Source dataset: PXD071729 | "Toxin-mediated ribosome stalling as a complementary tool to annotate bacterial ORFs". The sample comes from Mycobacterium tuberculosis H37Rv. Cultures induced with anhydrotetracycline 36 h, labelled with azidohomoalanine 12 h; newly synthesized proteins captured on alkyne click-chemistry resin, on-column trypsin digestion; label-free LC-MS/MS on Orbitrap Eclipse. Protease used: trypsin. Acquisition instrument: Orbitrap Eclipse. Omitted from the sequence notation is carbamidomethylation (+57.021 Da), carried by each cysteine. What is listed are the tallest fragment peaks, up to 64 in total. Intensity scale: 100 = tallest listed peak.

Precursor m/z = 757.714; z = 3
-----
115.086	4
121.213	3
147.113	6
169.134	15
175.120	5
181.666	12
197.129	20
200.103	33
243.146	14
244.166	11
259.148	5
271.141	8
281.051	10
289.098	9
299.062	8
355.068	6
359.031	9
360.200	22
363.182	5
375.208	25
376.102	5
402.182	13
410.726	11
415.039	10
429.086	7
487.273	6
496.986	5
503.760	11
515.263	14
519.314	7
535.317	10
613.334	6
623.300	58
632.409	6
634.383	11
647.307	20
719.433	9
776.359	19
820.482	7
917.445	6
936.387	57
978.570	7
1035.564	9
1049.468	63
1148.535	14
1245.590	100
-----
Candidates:
1. IRQHVDAADDDGGTTSITATVK - very high
Intensity explained: 19%; Cleavages seen: 12 of 21; Observed mass: 2270.120 Da; Order not fixed by the main ion series: I1-H4, A8-D9, G13-T14, T18-V21
Marked peaks:
-----
115.086	4 = ?
121.213	3 = ?
147.113	6 = y1
169.134	15 = ?
175.120	5 = ?
181.666	12 = ?
197.129	20 = ?
200.103	33 = ?
243.146	14 = ?
244.166	11 = ?
259.148	5 = ?
271.141	8 = ?
281.051	10 = ?
289.098	9 = ?
299.062	8 = ?
355.068	6 = ?
359.031	9 = ?
360.200	22 = ?
363.182	5 = ?
375.208	25 = b6++
376.102	5 = ?
402.182	13 = ?
410.726	11 = b7++
415.039	10 = ?
429.086	7 = ?
487.273	6 = ?
496.986	5 = ?
503.760	11 = b9++
515.263	14 = ?
519.314	7 = y5
535.317	10 = b4
613.334	6 = ?
623.300	58 = ?
632.409	6 = y6
634.383	11 = b5
647.307	20 = b12++
719.433	9 = y7
776.359	19 = ?
820.482	7 = y8
917.445	6 = ?
936.387	57 = ?
978.570	7 = y10
1035.564	9 = y11
1049.468	63 = ?
1148.535	14 = ?
1245.590	100 = ?
-----
Likely interfering peptide: AAGAPVICETADQGR (2+, m/z 758.36): 175.12 -> y1; 200.10 -> b3; 271.14 -> b4; 360.20 -> y3; 776.36 -> y7; 936.39 -> y8; 1049.47 -> y9; 1245.59 -> y11